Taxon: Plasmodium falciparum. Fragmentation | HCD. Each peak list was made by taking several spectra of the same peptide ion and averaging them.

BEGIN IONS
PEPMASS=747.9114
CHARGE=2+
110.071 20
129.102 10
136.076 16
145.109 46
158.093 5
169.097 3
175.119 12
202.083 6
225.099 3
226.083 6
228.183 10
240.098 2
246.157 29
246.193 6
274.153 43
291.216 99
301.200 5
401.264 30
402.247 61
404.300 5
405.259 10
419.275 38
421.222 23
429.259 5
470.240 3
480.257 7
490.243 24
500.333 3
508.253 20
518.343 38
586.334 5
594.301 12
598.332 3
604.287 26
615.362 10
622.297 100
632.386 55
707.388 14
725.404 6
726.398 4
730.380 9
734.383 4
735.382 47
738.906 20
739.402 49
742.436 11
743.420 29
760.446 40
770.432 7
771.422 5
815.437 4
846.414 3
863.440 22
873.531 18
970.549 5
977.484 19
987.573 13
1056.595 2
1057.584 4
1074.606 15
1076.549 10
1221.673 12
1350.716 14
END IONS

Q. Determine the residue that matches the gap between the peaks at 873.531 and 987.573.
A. The spacing comes out at 114.042. That corresponds to asparagine (N), residue mass 114.043.

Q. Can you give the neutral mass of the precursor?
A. From (m/z − 1.00728) × 2 we get 1493.808 Da.

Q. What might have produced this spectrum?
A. (itraq4)-EFSNIQNVQK(itraq4)
Match probability: 99%

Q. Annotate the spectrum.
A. 622.297 [b4] | 291.216 [y1] | 402.247 [y2-NH3] | 632.386 [y4] | 739.402 [precursor-NH3(2+)] | 735.382 [b5] | 145.109 [whole tag] | 274.153 [b1] | 760.446 [y5] | 518.343 [y3] | 419.275 [y2] | 401.264 [y2-H2O] | 246.157 [a1] | 743.420 [y5-NH3] | 604.287 [b4-H2O] | 490.243 [b3-H2O] | 421.222 [b2] | 863.440 [b6] | 738.906 [precursor-H2O(2+)] | 508.253 [b3] | 977.484 [b7] | 873.531 [y6] | 1074.606 [y8] | 707.388 [a5] | 987.573 [y7] | 594.301 [a4] | 1221.673 [y9] | 615.362 [y4-NH3] | 1076.549 [b8] | 480.257 [a3] | 202.083 [int. SN] | 970.549 [y7-NH3] | 1057.584 [y8-NH3] | 470.240 [int. NIQN] | 846.414 [b6-NH3] | 500.333 [y3-H2O] | 1056.595 [y8-H2O]

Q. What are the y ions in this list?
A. y1, y2, y3, y4, y5, y6, y7, y8 and y9.

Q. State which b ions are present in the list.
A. b1, b2, b3, b4, b5, b6, b7 and b8.

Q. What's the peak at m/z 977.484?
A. The identity of the m/z 977.484 peak is b7: the first 7 residues (EFSNIQN), charge 1+.